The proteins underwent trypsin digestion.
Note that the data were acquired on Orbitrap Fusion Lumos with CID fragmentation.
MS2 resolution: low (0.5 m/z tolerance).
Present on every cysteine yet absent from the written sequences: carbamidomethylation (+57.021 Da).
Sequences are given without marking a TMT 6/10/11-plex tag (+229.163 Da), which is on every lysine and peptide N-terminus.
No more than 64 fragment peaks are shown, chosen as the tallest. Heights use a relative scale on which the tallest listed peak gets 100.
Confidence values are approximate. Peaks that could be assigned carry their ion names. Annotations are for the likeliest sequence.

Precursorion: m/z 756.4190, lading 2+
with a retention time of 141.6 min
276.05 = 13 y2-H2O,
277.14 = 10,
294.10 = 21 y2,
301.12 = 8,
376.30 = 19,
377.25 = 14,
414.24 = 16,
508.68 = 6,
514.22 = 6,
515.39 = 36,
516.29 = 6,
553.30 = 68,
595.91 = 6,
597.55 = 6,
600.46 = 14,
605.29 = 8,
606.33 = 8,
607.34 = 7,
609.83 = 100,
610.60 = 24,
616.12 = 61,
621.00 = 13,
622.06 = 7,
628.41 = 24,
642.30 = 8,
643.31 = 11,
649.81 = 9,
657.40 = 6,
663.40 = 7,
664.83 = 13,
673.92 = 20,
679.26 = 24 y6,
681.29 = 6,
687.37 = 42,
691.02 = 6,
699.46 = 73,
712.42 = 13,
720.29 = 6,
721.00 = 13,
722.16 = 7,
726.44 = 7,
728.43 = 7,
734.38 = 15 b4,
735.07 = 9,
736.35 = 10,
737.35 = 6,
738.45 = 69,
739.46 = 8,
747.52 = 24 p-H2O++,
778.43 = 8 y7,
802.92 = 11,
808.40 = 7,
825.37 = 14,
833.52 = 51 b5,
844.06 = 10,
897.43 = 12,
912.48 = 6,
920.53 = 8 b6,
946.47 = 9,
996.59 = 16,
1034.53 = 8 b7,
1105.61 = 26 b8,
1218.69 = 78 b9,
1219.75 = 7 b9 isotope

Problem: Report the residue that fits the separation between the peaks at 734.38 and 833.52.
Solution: That is a gap of 99.14, so it matches valine (V) (residue mass 99.07).

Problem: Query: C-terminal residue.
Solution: The residue is phenylalanine (F).

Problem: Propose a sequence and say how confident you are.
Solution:
- YDLLVSNAIQF (confidence 0.99)

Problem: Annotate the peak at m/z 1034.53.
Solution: Identity of m/z 1034.53: b7 - the first 7 residues (YDLLVSN), charge 1+.

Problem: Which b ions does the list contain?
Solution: b4, b5, b6, b7, b8 and b9.

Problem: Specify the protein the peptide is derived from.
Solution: Exportin-2 (CSE1L, P55060), residues 310 to 320.

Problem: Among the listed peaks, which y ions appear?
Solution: y2, y6 and y7.